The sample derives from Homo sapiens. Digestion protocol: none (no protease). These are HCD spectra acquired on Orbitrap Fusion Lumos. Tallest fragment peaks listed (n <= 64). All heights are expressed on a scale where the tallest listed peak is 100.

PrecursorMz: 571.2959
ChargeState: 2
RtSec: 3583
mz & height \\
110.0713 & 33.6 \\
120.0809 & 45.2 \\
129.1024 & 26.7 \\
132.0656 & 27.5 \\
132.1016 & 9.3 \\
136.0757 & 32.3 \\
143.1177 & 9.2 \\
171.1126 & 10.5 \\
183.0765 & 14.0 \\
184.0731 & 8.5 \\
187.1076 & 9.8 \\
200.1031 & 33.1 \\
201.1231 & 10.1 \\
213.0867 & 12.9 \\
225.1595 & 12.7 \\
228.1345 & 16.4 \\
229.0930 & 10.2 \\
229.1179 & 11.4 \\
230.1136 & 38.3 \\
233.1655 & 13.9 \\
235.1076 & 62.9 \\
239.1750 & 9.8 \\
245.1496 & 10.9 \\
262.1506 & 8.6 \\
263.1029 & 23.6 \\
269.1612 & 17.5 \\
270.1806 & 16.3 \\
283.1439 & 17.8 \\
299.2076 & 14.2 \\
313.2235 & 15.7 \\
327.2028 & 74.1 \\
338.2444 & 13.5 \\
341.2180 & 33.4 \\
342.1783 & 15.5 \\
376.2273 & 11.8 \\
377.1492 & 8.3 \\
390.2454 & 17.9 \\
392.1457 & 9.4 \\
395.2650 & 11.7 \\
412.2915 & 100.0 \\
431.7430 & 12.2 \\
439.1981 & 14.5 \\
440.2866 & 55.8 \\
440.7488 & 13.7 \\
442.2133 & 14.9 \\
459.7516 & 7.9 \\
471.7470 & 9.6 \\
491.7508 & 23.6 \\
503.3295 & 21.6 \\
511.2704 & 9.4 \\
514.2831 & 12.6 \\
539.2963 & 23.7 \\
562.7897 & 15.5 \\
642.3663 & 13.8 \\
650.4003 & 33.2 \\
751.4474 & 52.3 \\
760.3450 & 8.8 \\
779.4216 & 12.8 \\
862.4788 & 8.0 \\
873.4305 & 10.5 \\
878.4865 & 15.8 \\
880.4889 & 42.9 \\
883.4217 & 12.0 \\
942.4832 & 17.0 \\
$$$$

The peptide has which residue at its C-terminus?
L/I, that is, leucine or isoleucine.

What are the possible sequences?
AQYHLM[Oxidation]LHI (0.99)

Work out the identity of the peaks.
immonium H at 110.0713, b2 at 200.1031, immonium Y at 136.0757, prec-CH4SO²⁺ at 539.2963, y2 at 269.1612, y7 at 942.4832, y7-CH4SO at 878.4865, b2-NH3 at 183.0765, y5 at 642.3663, y6 at 779.4216, b7 at 873.4305, y7²⁺ at 471.7470, y4-H2O at 511.2704, y1 at 132.1016, b6 at 760.3450

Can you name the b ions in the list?
b2, b6 and b7.

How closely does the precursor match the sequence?
A theoretical m/z of 571.2948 puts the error at +2.0 ppm.

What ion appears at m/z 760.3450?
The identity of the m/z 760.3450 peak is b6: the first 6 residues (AQYHLM), charge 1+.